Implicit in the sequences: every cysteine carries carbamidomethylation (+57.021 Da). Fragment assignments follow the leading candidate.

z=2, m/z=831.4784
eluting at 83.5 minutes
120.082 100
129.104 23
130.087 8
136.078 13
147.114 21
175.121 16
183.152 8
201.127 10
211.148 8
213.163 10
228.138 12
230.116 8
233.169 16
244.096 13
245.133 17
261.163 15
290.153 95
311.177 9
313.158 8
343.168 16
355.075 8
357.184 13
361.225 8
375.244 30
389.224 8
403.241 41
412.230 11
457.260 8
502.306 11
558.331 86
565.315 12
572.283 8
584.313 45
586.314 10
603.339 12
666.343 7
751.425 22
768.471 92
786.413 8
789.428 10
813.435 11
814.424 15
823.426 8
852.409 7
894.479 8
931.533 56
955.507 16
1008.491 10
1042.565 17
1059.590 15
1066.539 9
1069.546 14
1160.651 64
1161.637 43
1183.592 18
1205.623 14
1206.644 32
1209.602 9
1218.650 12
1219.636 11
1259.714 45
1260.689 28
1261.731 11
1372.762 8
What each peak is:
147.11,y1
558.33,y5
768.47,y7
931.53,y8
1059.59,y9
1160.65,y10
1259.71,y11
290.15,b3
403.24,b4
502.31,b5
894.48,b8
129.10,y1-H2O
130.09,y1-NH3
457.26,y8-H2O++
1042.57,y9-NH3
751.43,y13-H2O++
375.24,a4
183.15,internal PL-CO
201.13,internal VT
211.15,internal PL
213.16,internal IV
230.12,internal TQ
233.17,internal FI-CO
261.16,internal FI
120.08,F immonium
136.08,Y immonium
Candidate: AAFIVTQYPLPNTVK, probability 99%
Modified residues: none; Formula: C79H124N18O21; Theoretical neutral mass: 1660.9188 Da; Explained intensity: 61%; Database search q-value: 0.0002; Protein: Receptor-type tyrosine-protein phosphatase kappa (PTPRK, Q15262); Residues: 1242-1256; Peptide ends: one end was not made by the enzyme; Order not shown by the fragments: A1-F3, P9-L10, P11-V14

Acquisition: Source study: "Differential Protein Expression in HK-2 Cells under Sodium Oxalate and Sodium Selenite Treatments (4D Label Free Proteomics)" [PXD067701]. Species: Homo sapiens. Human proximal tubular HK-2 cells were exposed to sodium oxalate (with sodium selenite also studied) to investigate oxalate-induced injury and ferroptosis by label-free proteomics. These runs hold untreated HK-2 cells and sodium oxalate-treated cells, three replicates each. Recorded for this sample: strain: HK-2; material: cells. Protease: trypsin. Instrument used: Q Exactive. Fragmentation used: HCD.